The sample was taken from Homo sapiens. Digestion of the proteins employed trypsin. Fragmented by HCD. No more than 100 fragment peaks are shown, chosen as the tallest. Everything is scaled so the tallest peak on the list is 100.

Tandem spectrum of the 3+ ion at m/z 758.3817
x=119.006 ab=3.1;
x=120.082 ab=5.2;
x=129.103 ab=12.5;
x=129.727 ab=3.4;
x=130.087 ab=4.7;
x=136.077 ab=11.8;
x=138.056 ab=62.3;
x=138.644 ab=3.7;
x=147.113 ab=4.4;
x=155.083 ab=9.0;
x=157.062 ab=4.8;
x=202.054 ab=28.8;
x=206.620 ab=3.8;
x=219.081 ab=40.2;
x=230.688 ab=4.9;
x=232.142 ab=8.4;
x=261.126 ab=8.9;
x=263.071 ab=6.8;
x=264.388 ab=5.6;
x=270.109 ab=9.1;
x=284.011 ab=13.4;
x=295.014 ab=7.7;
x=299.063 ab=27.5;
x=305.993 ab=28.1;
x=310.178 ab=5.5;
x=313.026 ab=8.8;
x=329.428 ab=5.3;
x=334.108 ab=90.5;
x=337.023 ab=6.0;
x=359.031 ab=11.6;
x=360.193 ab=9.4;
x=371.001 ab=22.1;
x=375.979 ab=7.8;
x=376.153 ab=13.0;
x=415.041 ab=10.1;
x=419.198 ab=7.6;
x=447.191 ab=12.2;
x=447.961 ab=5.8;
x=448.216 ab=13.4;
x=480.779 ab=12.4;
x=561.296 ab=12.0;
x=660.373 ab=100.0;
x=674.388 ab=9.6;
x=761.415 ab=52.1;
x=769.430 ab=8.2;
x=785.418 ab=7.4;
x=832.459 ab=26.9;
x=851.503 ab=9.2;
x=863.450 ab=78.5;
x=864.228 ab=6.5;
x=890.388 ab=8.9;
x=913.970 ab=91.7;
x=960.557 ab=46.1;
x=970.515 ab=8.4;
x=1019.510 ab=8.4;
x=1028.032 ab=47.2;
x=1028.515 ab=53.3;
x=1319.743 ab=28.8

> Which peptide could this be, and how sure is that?
AM(ox)DLTGFSDPYVKASLISEGR (0.99)

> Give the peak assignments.
Imm-F = 120.082; Imm-Y = 136.077; b2-CH4SO = 155.083; b2 = 219.081; y2 = 232.142; int(PY) = 261.126; int(M(ox)D) = 263.071; b3-CH4SO = 270.109; b3 = 334.108; int(PYV) = 360.193; int(M(ox)DL) = 376.153; a4 = 419.198; b4 = 447.191; y4 = 448.216; y9++ = 480.779; y5 = 561.296; y12++ = 660.373; y6 = 674.388; y7 = 761.415; y8 = 832.459; y16++ = 863.450; b9-CH4SO = 890.388; y17++ = 913.970; y9 = 960.557; y18++ = 970.515; y19-NH3++ = 1019.510; y19++ = 1028.032; y12 = 1319.743

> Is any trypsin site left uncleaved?
1; cleavage was missed after K13.

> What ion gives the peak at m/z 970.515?
The signal at m/z 970.515 is annotated y18++: the last 18 residues (LTGFSDPYVKASLISEGR), charge 2+.